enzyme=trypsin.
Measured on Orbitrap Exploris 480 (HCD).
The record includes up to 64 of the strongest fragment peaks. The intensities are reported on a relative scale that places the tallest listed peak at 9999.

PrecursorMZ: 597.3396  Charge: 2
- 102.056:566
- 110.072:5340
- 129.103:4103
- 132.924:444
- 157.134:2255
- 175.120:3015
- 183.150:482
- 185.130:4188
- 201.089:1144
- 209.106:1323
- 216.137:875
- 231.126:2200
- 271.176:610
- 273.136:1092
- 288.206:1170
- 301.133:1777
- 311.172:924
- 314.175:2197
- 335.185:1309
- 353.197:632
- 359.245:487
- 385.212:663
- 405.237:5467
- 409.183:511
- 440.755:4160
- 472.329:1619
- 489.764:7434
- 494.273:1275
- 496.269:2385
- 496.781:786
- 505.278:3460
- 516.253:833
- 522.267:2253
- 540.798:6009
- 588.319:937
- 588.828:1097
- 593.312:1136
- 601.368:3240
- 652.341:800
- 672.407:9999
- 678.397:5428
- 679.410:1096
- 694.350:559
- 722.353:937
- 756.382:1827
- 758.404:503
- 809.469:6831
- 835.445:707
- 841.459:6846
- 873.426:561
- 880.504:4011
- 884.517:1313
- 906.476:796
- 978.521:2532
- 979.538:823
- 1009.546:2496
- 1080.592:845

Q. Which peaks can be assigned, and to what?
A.
  175.120 y1 +R
  288.206 y2 +I
  359.245 y3 +A
  472.329 y4 +L
  601.368 y5 +E
  672.407 y6 +A
  809.469 y7 +H
  405.237 y7²⁺
  880.504 y8 +A
  440.755 y8²⁺
  1009.546 y9 +E
  505.278 y9²⁺
  1080.592 y10 +A
  540.798 y10²⁺
  185.130 b2 +LA
  314.175 b3 +E
  385.212 b4 +A
  522.267 b5 +H
  593.312 b6 +A
  722.353 b7 +E
  835.445 b8 +L
  906.476 b9 +A
  271.176 y2-NH3
  496.269 y9-H2O²⁺
  157.134 a2
  494.273 a5
  588.828 precursor-NH3²⁺
  201.089 internal AE
  209.106 internal AH
  409.183 internal AEAH
  102.056 E immonium
  110.072 H immonium

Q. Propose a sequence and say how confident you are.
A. LAEAHAELAIR
Confidence: 0.99
Competing matches: n/a

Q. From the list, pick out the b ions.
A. b2, b3, b4, b5, b6, b7, b8 and b9.

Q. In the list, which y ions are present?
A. y1, y2, y3, y4, y5, y6, y7, y8, y9 and y10.

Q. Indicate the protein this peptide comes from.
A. histidine kinase (C3Y92_13115, A0A4P6HNA7, Solidesulfovibrio carbinolicus), residues 129 to 139.